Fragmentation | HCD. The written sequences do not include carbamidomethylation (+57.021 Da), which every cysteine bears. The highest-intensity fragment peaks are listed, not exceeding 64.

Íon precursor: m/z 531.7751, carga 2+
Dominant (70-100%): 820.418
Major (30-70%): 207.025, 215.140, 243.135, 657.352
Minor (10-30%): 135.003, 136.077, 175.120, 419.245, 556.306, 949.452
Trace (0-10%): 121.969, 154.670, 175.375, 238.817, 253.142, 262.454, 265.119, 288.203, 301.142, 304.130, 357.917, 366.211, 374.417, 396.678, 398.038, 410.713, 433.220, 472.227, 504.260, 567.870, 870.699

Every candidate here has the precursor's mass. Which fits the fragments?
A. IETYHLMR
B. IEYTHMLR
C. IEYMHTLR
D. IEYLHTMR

B, IEYTHMLR. In terms of matched b and y ions, the counts are 7 for A, 9 for B, 7 for C and 6 for D.

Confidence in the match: confident, 99%
Peak annotations: y6 (820.42), b2 (243.14), a2 (215.14), y5 (657.35), y4 (556.31), y7 (949.45), y1 (175.12), immonium Y (136.08), y3 (419.25), internal YT (265.12), y2 (288.20), y6^2 (410.71)